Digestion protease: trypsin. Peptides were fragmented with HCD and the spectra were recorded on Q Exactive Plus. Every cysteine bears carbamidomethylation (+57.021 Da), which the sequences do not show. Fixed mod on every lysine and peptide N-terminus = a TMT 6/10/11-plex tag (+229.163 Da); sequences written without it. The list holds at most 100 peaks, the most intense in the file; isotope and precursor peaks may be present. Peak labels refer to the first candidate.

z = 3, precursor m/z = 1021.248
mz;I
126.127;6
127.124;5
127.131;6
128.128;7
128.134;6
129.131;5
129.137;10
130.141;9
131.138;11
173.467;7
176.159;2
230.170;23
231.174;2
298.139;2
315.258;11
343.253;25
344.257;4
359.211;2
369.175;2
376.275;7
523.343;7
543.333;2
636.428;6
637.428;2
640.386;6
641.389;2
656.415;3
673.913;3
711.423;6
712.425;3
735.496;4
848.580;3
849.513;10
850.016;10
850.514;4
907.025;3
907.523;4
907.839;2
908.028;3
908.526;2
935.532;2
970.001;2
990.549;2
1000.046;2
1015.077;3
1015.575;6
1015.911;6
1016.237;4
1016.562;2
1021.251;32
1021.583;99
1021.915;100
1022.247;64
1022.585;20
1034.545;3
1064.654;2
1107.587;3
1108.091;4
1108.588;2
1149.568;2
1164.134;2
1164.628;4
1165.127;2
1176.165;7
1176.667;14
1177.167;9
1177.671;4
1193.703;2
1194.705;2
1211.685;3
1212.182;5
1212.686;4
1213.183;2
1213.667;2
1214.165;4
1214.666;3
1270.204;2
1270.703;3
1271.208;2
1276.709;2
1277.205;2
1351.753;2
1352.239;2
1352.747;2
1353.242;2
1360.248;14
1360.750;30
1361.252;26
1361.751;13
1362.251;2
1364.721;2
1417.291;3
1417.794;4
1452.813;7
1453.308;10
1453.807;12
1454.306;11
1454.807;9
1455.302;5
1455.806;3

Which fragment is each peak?
* 1021.915 = precursor^3 iso2
* 1021.583 = precursor^3 iso1
* 1022.247 = precursor^3 iso3
* 1021.251 = precursor^3
* 1360.750 = y20^2 iso1
* 1361.252 = y20^2 iso2
* 343.253 = b1
* 230.170 = tag ion
* 1176.667 = y8-NH3
* 1360.248 = y20^2
* 1361.751 = y20^2 iso3
* 315.258 = a1
* 131.138 = reporter
* 850.016 = y10^2 iso1
* 129.137 = reporter
* 849.513 = y10^2
* 130.141 = reporter
* 376.275 = y1
* 523.343 = y2
* 1176.165 = y16^2
* 128.128 = reporter
* 127.131 = reporter
* 636.428 = y3
* 711.423 = b5
* 1015.575 = precursor-NH3^3
* 1015.911 = precursor-NH3^3 iso1
* 128.134 = reporter
* 640.386 = b4
* 126.127 = reporter
* 129.131 = reporter
* 1212.182 = y17^2 iso1
* 127.124 = reporter
* 1214.165 = b18^2 iso1
* 850.514 = y10^2 iso2
* 1212.686 = y17^2 iso2
* 344.257 = b1 iso1
* 1164.628 = b17^2 iso1
* 1177.671 = y8-NH3 iso1
* 1016.237 = precursor-NH3^3 iso2
* 735.496 = y4
* 1108.091 = b16^2 iso1
* 907.523 = y11^2 iso1
* 1211.685 = y17^2
* 1107.587 = b16^2
* 1214.666 = b18^2 iso2
* 907.025 = y11^2
* 908.028 = y11^2 iso2
* 1270.703 = b19^2 iso1
* 712.425 = b5 iso1
* 1034.545 = b15-NH3^2
* 848.580 = y5
* 1165.127 = b17^2 iso2
* 1213.183 = y17^2 iso3
* 1271.208 = b19^2 iso2
* 369.175 = internal PAEA
* 908.526 = y11^2 iso3
* 637.428 = y3 iso1
* 641.389 = b4 iso1
* 1193.703 = y8
* 1064.654 = y7
* 1270.204 = b19^2
* 1213.667 = b18^2
* 1164.134 = b17^2
* 298.139 = internal PAE
* 231.174 = tag ion iso1
* 1364.721 = b11
* 1194.705 = y8 iso1
* 1108.588 = b16^2 iso2
* 990.549 = b14-H2O^2

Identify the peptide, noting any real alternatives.
LPAEAPNVVEDFKESELVIFK
Confidence in the match: confident